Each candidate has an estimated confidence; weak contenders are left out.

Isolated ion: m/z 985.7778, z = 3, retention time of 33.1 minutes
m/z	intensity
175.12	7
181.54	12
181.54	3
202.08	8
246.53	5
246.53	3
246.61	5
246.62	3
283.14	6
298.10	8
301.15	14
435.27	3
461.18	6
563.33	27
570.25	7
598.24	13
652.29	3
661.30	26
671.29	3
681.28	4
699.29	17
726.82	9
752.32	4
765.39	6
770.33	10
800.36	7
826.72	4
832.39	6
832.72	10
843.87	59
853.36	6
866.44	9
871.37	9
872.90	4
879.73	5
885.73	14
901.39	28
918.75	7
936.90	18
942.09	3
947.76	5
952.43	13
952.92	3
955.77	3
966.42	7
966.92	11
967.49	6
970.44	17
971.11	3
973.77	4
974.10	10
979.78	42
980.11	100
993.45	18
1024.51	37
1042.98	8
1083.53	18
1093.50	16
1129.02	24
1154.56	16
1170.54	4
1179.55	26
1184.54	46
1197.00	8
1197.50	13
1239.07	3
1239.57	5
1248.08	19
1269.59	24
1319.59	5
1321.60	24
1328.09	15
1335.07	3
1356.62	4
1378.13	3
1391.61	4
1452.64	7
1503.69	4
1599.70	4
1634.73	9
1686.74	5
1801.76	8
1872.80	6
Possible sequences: {"NSVC(cam)HTATVIAN(deam)SFMHC(cam)GTTSDQFLR": "99%"}
Chemical formula: C123H191N37O42S3
Theoretical neutral mass: 2954.3109 Da
Bonds covered: 23 of 25
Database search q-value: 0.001
Source protein: 26S proteasome non-ATPase regulatory subunit 1 (PSMD1, Q99460)
Position in protein: 362-387
Taxon: Homo sapiens
Interpreted peaks: y1 175.12 | b2 202.08 | b3-H2O 283.14 | C(cam)H internal 298.10 | b3 301.15 | y3 435.27 | b4 461.18 | y4 563.33 | a5 570.25 | b5 598.24 | y11-H2O++ 652.29 | y11++ 661.30 | a6 671.29 | b6-H2O 681.28 | b6 699.29 | y12++ 726.82 | b7-H2O 752.32 | y6 765.39 | b7 770.33 | y13++ 800.36 | y14++ 843.87 | b8-H2O 853.36 | y7 866.44 | b8 871.37 | y23+++ 885.73 | y15++ 901.39 | y24+++ 918.75 | y16++ 936.90 | y25+++ 947.76 | b9-H2O 952.43 | b17++ 966.42 | b17++ iso1 966.92 | y8 967.49 | b9 970.44 | precursor-H2O+++ 979.78 | precursor-NH3+++ 980.11 | y17++ 993.45 | y9 1024.51 | y18++ 1042.98 | b10 1083.53 | y19++ 1093.50 | y20++ 1129.02 | b11 1154.56 | y21-H2O++ 1170.54 | y21++ 1179.55 | y10 1184.54 | b22++ 1197.00 | b22++ iso1 1197.50 | y22-H2O++ 1239.07 | y22-NH3++ 1239.57 | y22++ 1248.08 | b12 1269.59 | y23-NH3++ 1319.59 | y11 1321.60 | y23++ 1328.09 | b13 1356.62 | y12 1452.64 | b14 1503.69 | y13 1599.70 | b15 1634.73 | y14 1686.74 | y15 1801.76 | y16 1872.80

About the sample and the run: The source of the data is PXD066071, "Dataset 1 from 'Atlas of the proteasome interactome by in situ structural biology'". The biological source of the sample is Homo sapiens. Experimental condition: treatment: in situ SDA crosslinking with UV; fraction: SEC fraction 7. Protease used: trypsin. Acquisition instrument: Orbitrap Eclipse.